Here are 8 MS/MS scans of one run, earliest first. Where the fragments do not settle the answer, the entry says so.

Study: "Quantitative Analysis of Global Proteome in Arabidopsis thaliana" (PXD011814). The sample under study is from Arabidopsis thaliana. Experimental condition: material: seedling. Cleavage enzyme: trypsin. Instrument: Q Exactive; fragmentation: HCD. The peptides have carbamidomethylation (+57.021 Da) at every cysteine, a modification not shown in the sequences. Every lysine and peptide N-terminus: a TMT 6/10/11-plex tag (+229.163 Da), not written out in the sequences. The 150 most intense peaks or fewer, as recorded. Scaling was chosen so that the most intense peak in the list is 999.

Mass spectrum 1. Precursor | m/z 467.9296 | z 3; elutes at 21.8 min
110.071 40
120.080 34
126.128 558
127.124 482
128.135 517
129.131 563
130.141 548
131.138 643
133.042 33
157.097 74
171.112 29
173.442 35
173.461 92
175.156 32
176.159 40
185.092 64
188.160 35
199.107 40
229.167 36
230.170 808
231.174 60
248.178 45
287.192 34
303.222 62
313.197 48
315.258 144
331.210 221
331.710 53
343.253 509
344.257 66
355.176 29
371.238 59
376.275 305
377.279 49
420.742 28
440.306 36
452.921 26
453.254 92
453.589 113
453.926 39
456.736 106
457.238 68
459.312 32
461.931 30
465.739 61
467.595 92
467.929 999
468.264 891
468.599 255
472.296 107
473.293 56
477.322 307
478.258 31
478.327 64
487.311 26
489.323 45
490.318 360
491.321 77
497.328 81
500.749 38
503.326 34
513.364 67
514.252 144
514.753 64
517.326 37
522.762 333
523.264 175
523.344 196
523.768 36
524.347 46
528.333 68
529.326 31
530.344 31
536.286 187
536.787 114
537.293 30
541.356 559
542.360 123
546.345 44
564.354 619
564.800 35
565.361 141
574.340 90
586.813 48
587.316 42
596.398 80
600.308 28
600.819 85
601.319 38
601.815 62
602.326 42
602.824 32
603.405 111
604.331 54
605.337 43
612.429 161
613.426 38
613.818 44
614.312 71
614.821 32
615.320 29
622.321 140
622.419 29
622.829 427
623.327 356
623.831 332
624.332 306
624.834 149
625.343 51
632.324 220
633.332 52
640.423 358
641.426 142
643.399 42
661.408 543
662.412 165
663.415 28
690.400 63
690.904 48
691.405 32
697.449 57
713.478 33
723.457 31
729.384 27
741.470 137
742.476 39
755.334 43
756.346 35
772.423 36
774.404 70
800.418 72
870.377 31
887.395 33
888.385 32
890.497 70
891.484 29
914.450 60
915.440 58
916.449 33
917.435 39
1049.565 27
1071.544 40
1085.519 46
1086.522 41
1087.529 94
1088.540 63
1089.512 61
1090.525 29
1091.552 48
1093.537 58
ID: TPTVFDNK plus a sodium ion in place of a proton (+21.982 Da), site not determined (confidence 0.35) / something else (confidence 0.65)
Observed mass: 1400.767 Da
What each peak is: 467.929 [p(3+)], 468.264 [p(3+)+i], 230.170 [cleaved tag], 131.138 [reporter ion], 129.131 [reporter ion], 126.128 [reporter ion], 130.141 [reporter ion], 128.135 [reporter ion], 127.124 [reporter ion], 490.318 [y2], 376.275 [y1], 468.599 [p(3+)+2i], 536.286 [y7(2+)], 536.787 [y7(2+)+i], 491.321 [y2+i], 774.404 [y4], 303.222 [a1], 231.174 [cleaved tag+i], 377.279 [y1+i], 1071.544 [y7], 120.080 [F immonium], 529.326 [b3], 537.293 [y7(2+)+2i], 461.931 [p-H2O(3+)]

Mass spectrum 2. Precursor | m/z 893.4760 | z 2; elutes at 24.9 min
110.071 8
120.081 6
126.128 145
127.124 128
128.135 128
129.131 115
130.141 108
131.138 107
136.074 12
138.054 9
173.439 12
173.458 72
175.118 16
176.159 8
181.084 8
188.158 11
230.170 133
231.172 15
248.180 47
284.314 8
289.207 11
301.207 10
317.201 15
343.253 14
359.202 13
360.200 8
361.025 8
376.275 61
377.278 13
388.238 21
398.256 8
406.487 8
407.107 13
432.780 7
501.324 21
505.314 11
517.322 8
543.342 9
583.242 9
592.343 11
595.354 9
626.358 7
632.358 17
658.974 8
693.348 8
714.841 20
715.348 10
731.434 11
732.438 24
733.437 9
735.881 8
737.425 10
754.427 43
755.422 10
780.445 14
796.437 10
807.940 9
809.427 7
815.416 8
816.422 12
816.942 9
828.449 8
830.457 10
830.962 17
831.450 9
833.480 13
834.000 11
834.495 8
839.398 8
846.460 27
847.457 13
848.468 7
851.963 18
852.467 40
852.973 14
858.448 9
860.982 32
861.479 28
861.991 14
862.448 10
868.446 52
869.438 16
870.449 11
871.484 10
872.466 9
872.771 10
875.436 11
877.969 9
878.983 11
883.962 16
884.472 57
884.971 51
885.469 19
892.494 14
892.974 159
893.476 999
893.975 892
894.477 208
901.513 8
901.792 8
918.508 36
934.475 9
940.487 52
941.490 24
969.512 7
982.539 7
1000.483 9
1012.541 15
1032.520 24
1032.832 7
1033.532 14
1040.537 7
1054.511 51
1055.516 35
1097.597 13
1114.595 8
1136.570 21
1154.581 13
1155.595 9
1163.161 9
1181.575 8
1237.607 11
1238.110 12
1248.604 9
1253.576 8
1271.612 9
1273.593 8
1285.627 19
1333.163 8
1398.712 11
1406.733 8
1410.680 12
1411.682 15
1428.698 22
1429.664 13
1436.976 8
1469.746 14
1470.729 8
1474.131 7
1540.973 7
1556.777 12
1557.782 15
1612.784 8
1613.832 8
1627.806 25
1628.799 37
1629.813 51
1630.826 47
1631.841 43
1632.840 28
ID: SALMVDADQVEK, carrying a sodium ion in place of a proton (+21.982 Da) at an undetermined site (confidence 0.90)
Observed mass: 1784.937 Da
What each peak is: 893.476 [p(2+)], 893.975 [p(2+)+i], 894.477 [p(2+)+2i], 126.128 [reporter ion], 230.170 [cleaved tag], 127.124 [reporter ion], 128.135 [reporter ion], 129.131 [reporter ion], 130.141 [reporter ion], 131.138 [reporter ion], 376.275 [y1], 884.472 [p-H2O(2+)], 940.487 [y6], 884.971 [p-H2O(2+)+i], 1054.511 [b8], 1055.516 [b8+i], 846.460 [b6], 941.490 [y6+i], 732.438 [y4], 501.324 [b3], 388.238 [b2], 1136.570 [y8-H2O], 1285.627 [y9], 885.469 [p-H2O(2+)+2i], 632.358 [b4], 869.438 [y5], 317.201 [b1], 231.172 [cleaved tag+i], 1411.682 [b11+i], 1469.746 [y11], 847.457 [b6+i], 1154.581 [y8], 377.278 [y1+i], 1410.680 [b11], 870.449 [y5+i], 731.434 [b5], 1398.712 [y10], 289.207 [a1], 505.314 [y2], 733.437 [y4+i], 828.449 [b6-H2O], 848.468 [b6+2i]

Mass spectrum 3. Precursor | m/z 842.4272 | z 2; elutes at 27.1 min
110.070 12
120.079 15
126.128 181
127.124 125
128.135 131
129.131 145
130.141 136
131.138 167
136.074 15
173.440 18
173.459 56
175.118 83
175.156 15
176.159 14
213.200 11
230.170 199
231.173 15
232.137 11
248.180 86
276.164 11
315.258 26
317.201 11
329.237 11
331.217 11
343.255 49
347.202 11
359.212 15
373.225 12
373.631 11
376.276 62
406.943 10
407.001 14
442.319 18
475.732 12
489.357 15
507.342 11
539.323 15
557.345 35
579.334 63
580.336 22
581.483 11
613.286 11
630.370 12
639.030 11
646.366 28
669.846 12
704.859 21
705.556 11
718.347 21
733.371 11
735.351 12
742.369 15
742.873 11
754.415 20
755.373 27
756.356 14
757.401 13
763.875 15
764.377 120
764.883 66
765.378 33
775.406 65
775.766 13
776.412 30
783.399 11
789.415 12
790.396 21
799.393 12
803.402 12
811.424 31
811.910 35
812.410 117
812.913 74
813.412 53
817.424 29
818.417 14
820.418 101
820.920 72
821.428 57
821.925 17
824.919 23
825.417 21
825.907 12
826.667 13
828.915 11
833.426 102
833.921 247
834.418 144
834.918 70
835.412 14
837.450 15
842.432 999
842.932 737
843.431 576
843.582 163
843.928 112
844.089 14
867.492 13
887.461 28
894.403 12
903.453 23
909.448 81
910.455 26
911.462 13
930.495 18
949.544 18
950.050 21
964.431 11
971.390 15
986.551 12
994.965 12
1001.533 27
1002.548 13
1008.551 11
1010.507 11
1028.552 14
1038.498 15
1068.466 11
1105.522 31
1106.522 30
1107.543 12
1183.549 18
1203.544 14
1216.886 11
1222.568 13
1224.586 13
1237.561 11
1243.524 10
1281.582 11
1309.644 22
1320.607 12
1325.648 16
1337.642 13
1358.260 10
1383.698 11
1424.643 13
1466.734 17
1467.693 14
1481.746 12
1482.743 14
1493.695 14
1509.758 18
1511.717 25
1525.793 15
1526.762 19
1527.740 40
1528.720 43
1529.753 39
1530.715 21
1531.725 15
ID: IVDTNDEWIATR plus a sodium ion in place of a proton (+21.982 Da), site not determined (confidence 0.90)
Observed mass: 1682.840 Da
What each peak is: 842.432 [p(2+)], 842.932 [p(2+)+i], 843.431 [p(2+)+2i], 833.921 [p-NH3(2+)], 230.170 [cleaved tag], 126.128 [reporter ion], 131.138 [reporter ion], 129.131 [reporter ion], 834.418 [p-NH3(2+)+i], 130.141 [reporter ion], 128.135 [reporter ion], 127.124 [reporter ion], 843.928 [p(2+)+3i], 833.426 [p-H2O(2+)], 175.118 [y1], 909.448 [b6], 834.918 [p-NH3(2+)+2i], 775.406 [y6], 579.334 [b3], 343.255 [b1], 1105.522 [y9], 1106.522 [y9+i], 776.412 [y6+i], 646.366 [y5], 315.258 [a1], 910.455 [b6+i], 580.336 [b3+i], 442.319 [b2], 1509.758 [b11], 231.173 [cleaved tag+i], 1038.498 [b7], 835.412 [p-NH3(2+)+3i], 1482.743 [a11+i], 911.462 [b6+2i], 757.401 [y6-H2O], 1337.642 [b9], 1224.586 [b8], 1320.607 [b9-NH3], 1481.746 [a11], 347.202 [y3], 276.164 [y2]

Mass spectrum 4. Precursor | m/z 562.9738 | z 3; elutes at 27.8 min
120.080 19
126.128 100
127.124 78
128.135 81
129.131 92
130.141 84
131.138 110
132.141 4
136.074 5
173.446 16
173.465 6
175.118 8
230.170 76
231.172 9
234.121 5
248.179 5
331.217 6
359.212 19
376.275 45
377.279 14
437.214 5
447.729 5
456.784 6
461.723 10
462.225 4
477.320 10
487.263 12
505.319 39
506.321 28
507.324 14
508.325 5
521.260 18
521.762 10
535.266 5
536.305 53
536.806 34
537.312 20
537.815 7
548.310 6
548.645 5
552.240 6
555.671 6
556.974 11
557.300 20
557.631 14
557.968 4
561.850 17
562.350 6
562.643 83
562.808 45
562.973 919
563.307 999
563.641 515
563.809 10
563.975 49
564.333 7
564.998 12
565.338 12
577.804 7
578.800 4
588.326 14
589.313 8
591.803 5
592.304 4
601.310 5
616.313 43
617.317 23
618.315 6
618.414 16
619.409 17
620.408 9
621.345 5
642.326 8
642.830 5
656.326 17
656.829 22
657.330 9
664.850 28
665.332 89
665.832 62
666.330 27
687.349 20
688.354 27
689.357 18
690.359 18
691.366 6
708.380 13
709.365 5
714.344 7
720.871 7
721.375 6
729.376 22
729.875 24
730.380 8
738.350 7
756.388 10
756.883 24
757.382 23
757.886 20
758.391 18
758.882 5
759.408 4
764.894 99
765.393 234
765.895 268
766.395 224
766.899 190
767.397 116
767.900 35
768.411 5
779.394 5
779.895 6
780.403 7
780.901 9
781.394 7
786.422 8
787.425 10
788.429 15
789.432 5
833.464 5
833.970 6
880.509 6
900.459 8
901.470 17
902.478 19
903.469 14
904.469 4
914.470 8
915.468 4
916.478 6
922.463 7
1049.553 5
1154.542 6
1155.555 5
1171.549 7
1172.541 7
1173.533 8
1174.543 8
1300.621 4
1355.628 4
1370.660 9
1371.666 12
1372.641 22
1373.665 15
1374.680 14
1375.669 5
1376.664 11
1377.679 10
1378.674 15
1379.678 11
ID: unassigned
Observed mass: 1685.900 Da

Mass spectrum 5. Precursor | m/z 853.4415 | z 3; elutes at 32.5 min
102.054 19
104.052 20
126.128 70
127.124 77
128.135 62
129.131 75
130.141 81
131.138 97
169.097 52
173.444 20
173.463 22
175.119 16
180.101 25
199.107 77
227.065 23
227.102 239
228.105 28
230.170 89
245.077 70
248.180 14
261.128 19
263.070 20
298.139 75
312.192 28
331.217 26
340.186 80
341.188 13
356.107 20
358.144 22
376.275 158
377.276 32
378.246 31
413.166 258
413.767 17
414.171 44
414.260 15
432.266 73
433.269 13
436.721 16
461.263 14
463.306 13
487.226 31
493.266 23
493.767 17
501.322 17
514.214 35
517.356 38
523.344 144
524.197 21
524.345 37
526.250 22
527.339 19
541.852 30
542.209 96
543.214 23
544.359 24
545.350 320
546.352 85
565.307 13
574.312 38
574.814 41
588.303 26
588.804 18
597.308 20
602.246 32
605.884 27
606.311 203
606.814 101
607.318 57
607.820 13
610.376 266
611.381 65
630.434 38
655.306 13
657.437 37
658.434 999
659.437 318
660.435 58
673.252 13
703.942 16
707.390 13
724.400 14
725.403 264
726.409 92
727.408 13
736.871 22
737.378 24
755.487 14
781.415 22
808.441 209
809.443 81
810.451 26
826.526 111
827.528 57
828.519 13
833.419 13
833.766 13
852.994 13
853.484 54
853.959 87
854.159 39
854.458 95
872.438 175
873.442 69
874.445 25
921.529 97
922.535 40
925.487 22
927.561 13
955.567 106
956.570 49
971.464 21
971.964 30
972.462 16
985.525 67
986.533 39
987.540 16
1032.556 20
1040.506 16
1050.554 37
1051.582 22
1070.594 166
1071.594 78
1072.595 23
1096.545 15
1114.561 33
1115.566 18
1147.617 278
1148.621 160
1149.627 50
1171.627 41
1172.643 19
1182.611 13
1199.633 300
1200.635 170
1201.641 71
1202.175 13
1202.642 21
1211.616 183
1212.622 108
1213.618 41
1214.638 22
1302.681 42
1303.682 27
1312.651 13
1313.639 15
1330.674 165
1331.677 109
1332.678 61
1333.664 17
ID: TTILPAEEEMPEIM[Oxidation]DSFK via the M+3 peak (confidence 0.99)
Observed mass: 2557.303 Da (M+3 peak)
What each peak is: 658.434 [b4], 545.350 [b3], 659.437 [b4+i], 1147.617 [y8-CH4SO], 610.376 [y3], 725.403 [y4], 227.102 [int PE], 808.441 [y5-CH4SO], 606.311 [y8(2+)], 1211.616 [y8], 872.438 [y5], 1148.621 [y8-CH4SO+i], 376.275 [y1], 523.344 [y2], 826.526 [b6], 1212.622 [y8+i], 955.567 [b7], 606.814 [y8(2+)+i], 921.529 [y6-CH4SO], 131.138 [reporter ion], 726.409 [y4+i], 230.170 [cleaved tag], 546.352 [b3+i], 809.443 [y5-CH4SO+i], 130.141 [reporter ion], 340.186 [int PEI], 127.124 [reporter ion], 199.107 [int PE-CO], 129.131 [reporter ion], 298.139 [int PAE], 432.266 [b2], 126.128 [reporter ion], 873.442 [y5+i], 985.525 [y6], 611.381 [y3+i], 128.135 [reporter ion], 660.435 [b4+2i], 827.528 [b6+i], 607.318 [y8(2+)+2i], 169.097 [int PA], 1149.627 [y8-CH4SO+2i], 956.570 [b7+i], 1213.618 [y8+2i], 574.814 [y8-CH4SO(2+)+i], 922.535 [y6-CH4SO+i], 986.533 [y6+i], 574.312 [y8-CH4SO(2+)], 517.356 [a3], 524.345 [y2+i], 1114.561 [y7], 377.276 [y1+i], 602.246 [int PEIM[Oxidation]D], 228.105 [int PE+i], 331.217 [b1], 810.451 [y5-CH4SO+2i], 874.445 [y5+2i], 493.266 [y6(2+)], 358.144 [int EMP], 597.308 [y8-H2O(2+)], 104.052 [M immonium], 263.070 [int M[Oxidation]D], 527.339 [b3-H2O], 102.054 [E immonium], 261.128 [int IM[Oxidation]], 1115.566 [y7+i], 493.767 [y6(2+)+i], 436.721 [y5(2+)], 987.540 [y6+2i], 414.260 [b2-H2O], 1096.545 [y7-H2O], 755.487 [b5], 461.263 [y6-CH4SO(2+)], 727.408 [y4+2i], 707.390 [y4-H2O], 341.188 [int PEI+i], 433.269 [b2+i], 607.820 [y8(2+)+3i]

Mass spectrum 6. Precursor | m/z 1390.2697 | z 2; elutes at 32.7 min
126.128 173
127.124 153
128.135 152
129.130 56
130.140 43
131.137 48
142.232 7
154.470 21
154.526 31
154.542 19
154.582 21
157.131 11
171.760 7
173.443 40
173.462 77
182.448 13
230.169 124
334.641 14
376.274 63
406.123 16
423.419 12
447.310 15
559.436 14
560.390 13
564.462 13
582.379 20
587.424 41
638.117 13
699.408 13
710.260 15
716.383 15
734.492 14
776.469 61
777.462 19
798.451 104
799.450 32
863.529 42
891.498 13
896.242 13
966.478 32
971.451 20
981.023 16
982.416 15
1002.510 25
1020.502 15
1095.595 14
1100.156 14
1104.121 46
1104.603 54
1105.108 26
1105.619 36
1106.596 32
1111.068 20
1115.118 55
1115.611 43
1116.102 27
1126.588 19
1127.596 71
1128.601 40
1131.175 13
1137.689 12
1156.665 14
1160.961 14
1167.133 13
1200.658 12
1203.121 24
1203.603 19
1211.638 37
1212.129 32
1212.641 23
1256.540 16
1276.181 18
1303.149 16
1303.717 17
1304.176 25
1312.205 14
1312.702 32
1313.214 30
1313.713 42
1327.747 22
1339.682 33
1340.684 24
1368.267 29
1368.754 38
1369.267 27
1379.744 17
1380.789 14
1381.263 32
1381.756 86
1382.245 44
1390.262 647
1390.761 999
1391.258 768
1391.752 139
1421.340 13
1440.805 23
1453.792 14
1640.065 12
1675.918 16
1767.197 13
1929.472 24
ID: KFETLSYLPDLTDSELAK with a sodium ion in place of a proton (+21.982 Da); the site is not settled (confidence 0.90)
Observed mass: 2778.525 Da
What each peak is: 1390.761 [p(2+)+i], 1391.258 [p(2+)+2i], 1390.262 [p(2+)], 126.128 [reporter ion], 127.124 [reporter ion], 128.135 [reporter ion], 1391.752 [p(2+)+3i], 230.169 [cleaved tag], 798.451 [y5], 1381.756 [p-NH3(2+)], 1127.596 [y8], 376.274 [y1], 129.130 [reporter ion], 131.137 [reporter ion], 130.140 [reporter ion], 863.529 [b3], 587.424 [b1], 1128.601 [y8+i], 1339.682 [y10], 799.450 [y5+i], 1381.263 [p-H2O(2+)], 1340.684 [y10+i], 1327.747 [b7], 447.310 [y2], 559.436 [a1], 734.492 [b2], 560.390 [y3], 1167.133 [b16(2+)]

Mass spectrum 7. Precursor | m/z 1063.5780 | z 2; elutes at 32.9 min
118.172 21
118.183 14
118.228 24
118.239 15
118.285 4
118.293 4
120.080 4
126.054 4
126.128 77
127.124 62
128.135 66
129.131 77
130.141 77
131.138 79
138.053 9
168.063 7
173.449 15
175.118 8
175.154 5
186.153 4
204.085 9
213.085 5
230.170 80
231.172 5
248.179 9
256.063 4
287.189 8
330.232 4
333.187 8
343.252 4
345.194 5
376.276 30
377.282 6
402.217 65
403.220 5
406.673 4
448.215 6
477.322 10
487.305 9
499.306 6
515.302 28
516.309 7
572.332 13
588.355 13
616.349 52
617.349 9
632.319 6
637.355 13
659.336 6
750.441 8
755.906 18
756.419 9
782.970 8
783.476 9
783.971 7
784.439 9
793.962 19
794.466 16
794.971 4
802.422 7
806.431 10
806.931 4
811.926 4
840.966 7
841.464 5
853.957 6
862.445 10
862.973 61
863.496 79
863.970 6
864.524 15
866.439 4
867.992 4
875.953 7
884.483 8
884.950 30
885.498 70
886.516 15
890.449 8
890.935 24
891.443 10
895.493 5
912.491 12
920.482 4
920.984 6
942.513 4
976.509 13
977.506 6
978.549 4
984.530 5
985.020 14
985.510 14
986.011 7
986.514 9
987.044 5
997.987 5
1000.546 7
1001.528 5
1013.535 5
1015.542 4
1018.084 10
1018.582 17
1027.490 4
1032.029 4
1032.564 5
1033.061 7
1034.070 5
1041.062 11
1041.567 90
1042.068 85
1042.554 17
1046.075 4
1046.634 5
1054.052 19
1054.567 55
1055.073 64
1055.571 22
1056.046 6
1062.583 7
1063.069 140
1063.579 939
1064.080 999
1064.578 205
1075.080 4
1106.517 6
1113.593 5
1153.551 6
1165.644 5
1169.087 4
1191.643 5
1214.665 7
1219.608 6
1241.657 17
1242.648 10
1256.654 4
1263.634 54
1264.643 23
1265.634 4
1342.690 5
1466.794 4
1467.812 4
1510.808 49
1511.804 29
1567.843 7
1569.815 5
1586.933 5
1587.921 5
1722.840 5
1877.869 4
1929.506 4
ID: GDLTPAQTLDLLCTK with a sodium ion in place of a proton (+21.982 Da); the site is not settled (confidence 0.90)
Observed mass: 2125.141 Da
What each peak is: 1064.080 [p(2+)+i], 1063.579 [p(2+)], 1064.578 [p(2+)+2i], 230.170 [cleaved tag], 131.138 [reporter ion], 130.141 [reporter ion], 129.131 [reporter ion], 126.128 [reporter ion], 128.135 [reporter ion], 402.217 [b2], 1055.073 [p-H2O(2+)+i], 127.124 [reporter ion], 862.973 [y13(2+)], 1054.567 [p-H2O(2+)], 1263.634 [b10], 616.349 [b4], 1510.808 [y11], 376.276 [y1], 1511.804 [y11+i], 515.302 [b3], 1264.643 [b10+i], 1055.571 [p-H2O(2+)+2i], 755.906 [y11(2+)], 637.355 [y3], 588.355 [a4], 912.491 [b7], 806.431 [y12(2+)], 477.322 [y2], 784.439 [b6], 617.349 [b4+i], 487.305 [a3], 750.441 [y4], 287.189 [b1], 1214.665 [y8], 516.309 [b3+i], 920.984 [y14(2+)+i], 377.282 [y1+i], 1013.535 [b8], 231.172 [cleaved tag+i], 403.220 [b2+i], 920.482 [y14(2+)], 806.931 [y12(2+)+i]

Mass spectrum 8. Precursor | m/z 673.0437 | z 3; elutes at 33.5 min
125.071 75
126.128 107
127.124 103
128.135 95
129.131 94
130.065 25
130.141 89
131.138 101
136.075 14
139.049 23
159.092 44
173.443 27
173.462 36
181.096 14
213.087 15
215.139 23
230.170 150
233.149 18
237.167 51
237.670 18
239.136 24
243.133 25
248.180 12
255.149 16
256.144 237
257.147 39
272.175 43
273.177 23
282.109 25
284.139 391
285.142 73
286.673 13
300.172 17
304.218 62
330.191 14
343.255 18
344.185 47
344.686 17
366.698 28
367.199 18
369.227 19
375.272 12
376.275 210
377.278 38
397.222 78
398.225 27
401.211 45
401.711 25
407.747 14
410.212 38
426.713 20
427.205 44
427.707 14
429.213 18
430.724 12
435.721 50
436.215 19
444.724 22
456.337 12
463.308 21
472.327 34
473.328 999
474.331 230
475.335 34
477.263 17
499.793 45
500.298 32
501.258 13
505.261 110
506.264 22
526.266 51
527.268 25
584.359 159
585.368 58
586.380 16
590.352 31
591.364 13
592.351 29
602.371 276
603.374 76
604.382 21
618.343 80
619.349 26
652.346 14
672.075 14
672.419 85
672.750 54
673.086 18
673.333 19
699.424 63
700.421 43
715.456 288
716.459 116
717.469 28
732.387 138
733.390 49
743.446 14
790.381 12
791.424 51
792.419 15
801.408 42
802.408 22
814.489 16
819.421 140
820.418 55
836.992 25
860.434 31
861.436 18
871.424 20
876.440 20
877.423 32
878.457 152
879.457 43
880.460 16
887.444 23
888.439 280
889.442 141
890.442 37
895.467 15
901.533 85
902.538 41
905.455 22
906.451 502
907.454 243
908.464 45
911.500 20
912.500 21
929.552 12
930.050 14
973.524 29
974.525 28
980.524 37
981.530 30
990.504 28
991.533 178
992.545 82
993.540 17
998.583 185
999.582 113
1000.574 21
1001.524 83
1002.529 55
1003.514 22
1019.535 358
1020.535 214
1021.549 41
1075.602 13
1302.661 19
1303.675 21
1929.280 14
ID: GW[Dioxidation]LNSSLPWIEPK (confidence 0.90)
Mass error: +0.3 ppm; Observed mass: 2016.109 Da
What each peak is: 473.328 [y2], 906.451 [b6], 284.139 [int PW], 1019.535 [b7], 715.456 [y4], 888.439 [b6-H2O], 602.371 [y3], 907.454 [b6+i], 256.144 [int PW-CO], 474.331 [y2+i], 1020.535 [b7+i], 376.275 [y1], 998.583 [y6], 991.533 [a7], 584.359 [y3-H2O], 878.457 [a6], 230.170 [cleaved tag], 889.442 [b6-H2O+i], 819.421 [b5], 732.387 [b4], 716.459 [y4+i], 999.582 [y6+i], 505.261 [b2], 126.128 [reporter ion], 127.124 [reporter ion], 131.138 [reporter ion], 128.135 [reporter ion], 129.131 [reporter ion], 130.141 [reporter ion], 901.533 [y5], 1001.524 [b7-H2O], 992.545 [a7+i], 618.343 [b3], 397.222 [int LPW], 603.374 [y3+i], 285.142 [int PW+i], 820.418 [b5+i], 1002.529 [b7-H2O+i], 526.266 [int PWIE], 237.167 [y2(2+)], 791.424 [a5], 733.390 [b4+i], 499.793 [y6(2+)], 908.464 [b6+2i], 159.092 [W immonium], 272.175 [int WI-CO], 879.457 [a6+i], 801.408 [b5-H2O], 902.538 [y5+i], 257.147 [int PW-CO+i], 377.278 [y1+i], 890.442 [b6-H2O+2i], 475.335 [y2+2i], 500.298 [y6(2+)+i], 590.352 [a3], 398.225 [int LPW+i], 619.349 [b3+i], 527.268 [int PWIE+i], 243.133 [int IE], 215.139 [int IE-CO], 506.264 [b2+i], 802.408 [b5-H2O+i], 1303.675 [b9+i], 604.382 [y3+2i], 1302.661 [b9], 237.670 [y2(2+)+i], 429.213 [int WIE], 993.540 [a7+2i], 477.263 [a2], 300.172 [int WI], 880.460 [a6+2i]